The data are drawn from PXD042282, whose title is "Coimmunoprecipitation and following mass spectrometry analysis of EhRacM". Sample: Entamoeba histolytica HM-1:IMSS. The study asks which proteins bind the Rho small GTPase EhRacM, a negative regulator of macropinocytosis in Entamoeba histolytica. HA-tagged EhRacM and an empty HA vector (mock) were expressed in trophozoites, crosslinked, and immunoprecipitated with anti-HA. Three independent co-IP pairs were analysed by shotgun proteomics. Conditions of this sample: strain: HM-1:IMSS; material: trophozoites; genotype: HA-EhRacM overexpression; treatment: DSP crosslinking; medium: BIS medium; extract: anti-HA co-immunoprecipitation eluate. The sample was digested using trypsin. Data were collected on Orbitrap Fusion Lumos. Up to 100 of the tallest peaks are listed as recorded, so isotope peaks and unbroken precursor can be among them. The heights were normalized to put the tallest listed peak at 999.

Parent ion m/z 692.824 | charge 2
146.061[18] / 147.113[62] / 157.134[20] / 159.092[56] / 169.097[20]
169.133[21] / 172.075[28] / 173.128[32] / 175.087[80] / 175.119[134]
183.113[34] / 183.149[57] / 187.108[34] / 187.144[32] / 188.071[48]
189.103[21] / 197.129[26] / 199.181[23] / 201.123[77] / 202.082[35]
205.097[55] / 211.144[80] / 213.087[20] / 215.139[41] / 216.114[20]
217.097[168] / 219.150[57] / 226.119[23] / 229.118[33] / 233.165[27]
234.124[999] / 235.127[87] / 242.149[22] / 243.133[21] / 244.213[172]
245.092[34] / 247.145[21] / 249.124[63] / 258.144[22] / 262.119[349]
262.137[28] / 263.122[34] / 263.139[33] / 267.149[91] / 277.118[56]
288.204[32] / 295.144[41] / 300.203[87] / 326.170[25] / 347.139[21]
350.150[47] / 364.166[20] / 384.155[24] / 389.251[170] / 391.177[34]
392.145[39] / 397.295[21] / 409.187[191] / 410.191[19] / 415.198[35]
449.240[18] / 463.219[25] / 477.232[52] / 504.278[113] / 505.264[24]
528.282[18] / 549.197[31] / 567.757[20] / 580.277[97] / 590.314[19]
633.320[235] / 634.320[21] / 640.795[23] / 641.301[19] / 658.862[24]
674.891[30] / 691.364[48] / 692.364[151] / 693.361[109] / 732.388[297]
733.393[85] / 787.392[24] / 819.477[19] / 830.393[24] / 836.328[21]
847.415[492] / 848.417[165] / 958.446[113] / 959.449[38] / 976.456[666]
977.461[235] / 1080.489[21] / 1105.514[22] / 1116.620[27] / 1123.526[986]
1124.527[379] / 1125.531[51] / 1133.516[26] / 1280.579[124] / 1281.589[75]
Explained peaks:
175.119 y1
187.144 TI-CO internal
197.129 TI-H2O internal
201.123 VE-CO internal
215.139 TI internal
229.118 VE internal
234.124 a2
235.127 a2 M+1
245.092 b2-NH3
249.124 FE-CO internal
262.119 b2
263.122 b2 M+1
267.149 FF-CO internal
277.118 FE internal
288.204 y2
295.144 FF internal
389.251 y3
391.177 b3-H2O
392.145 FED internal
409.187 b3
410.191 b3 M+1
504.278 y4
633.320 y5
634.320 y5 M+1
732.388 y6
733.393 y6 M+1
830.393 y7-NH3
847.415 y7
848.417 y7 M+1
958.446 y8-H2O
959.449 y8-H2O M+1
976.456 y8
977.461 y8 M+1
1105.514 y9-H2O
1123.526 y9
1124.527 y9 M+1
1125.531 y9 M+2
Candidate: NFFEDVEDTIR 99%
Mods: none
Molecular formula: C61H89N15O22
Species: Entamoeba histolytica
Neutral mass: 1383.633 Da
Stretches of unproven order: N1-F2